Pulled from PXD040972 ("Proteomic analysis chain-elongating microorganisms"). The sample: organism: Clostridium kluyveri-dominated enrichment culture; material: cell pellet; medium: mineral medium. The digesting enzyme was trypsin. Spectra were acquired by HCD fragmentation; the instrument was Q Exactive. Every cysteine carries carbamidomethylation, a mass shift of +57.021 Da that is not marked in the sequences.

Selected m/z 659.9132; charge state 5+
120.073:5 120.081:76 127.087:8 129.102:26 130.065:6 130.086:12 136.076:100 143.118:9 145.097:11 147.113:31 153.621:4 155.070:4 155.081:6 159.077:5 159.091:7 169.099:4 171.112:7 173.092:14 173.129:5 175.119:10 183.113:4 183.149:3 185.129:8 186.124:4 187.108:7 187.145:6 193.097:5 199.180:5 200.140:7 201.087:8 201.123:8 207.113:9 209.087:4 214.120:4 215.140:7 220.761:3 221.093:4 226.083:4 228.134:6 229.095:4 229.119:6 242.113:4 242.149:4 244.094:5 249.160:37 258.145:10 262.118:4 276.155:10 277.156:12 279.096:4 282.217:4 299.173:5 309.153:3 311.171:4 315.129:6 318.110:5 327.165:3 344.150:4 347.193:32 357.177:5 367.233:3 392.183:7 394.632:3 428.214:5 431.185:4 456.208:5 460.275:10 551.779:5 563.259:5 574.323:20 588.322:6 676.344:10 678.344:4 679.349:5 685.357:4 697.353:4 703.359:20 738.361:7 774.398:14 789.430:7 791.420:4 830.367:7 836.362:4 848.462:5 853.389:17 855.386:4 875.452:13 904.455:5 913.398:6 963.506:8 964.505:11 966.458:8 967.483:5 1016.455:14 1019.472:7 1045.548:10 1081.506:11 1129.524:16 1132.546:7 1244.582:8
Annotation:
120.081: imm F
129.102: y1-H2O
130.086: y1-NH3
136.076: imm Y
143.118: internal GL-CO
145.097: internal TA-CO
147.113: y1
155.081: internal TA-H2O
171.112: internal GL
173.092: internal TA
185.129: internal IA
187.145: internal IT-CO
200.140: internal NI-CO
201.087: internal AE
201.123: internal ID-CO
215.140: internal IT
226.083: internal EN-H2O
228.134: internal NI
229.095: internal NN
229.119: internal ID
244.094: internal EN
249.160: a2
258.145: y2-H2O
262.118: internal FN
276.155: y2
277.156: b2
279.096: internal YD
299.173: internal NIA
315.129: internal AEN
318.110: internal DAM
347.193: y3
357.177: internal ENI
392.183: b3
428.214: internal AENI
460.275: y4
574.323: y5
685.357: y6-H2O
703.359: y6
774.398: y7
853.389: b15 2+
875.452: y8
1016.455: b9
1045.548: y10
1129.524: b10
Peptide: IYDAMLHDGLIDSFNNYHMGITAENIAEK
Match probability: 0.99
PTMs: none
Molecular formula: C145H219N37O47S2
Monoisotopic mass: 3294.5325 Da
Precursor error: -0.9 ppm
Precursor neutral mass: 3294.530 Da
Order taken from the database: I1-Y2, A4-G9, I11-N15, N16-M19, G20-I21